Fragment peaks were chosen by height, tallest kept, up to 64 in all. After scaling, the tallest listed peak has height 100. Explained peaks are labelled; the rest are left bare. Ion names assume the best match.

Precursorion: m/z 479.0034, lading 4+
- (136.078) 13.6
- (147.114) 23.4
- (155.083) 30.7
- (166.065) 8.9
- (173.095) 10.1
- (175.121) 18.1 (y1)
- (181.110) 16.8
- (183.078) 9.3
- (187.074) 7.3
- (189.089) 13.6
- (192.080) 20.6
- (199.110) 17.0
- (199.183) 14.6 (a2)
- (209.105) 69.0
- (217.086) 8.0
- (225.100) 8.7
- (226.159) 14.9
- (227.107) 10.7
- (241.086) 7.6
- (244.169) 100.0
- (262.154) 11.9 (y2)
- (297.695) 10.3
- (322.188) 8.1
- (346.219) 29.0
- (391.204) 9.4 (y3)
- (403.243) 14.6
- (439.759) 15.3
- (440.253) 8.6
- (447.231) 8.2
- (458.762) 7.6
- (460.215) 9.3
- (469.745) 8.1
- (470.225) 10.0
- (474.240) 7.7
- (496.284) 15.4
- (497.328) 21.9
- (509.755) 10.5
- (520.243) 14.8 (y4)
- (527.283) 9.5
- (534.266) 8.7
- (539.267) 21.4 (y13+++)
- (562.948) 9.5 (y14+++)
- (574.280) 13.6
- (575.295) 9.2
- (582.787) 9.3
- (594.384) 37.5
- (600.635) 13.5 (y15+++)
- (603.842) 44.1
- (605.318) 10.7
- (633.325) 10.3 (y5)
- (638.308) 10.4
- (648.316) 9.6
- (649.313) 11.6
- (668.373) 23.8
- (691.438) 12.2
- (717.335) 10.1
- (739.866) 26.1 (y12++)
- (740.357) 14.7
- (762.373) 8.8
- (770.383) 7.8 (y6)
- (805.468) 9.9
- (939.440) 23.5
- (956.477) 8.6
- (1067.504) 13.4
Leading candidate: ILAHSIEHNQHIEESR
Conf.: probable, 90%
Monoisotopic mass: 1911.9551 Da | Intensity explained: 15% | Cleavages seen: 10 of 15 | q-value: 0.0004 | Protein: Protein Smaug homolog 1 (SAMD4A, Q9UPU9) | Location: 108-123 | Species: Homo sapiens | Neutral mass: 1911.984 Da | Order not fixed by the main ion series: S5-Q10

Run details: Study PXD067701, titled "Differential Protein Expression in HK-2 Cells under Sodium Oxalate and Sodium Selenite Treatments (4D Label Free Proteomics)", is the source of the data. The sample was taken from Homo sapiens. The proteins had been digested by trypsin. Acquired on Q Exactive with HCD.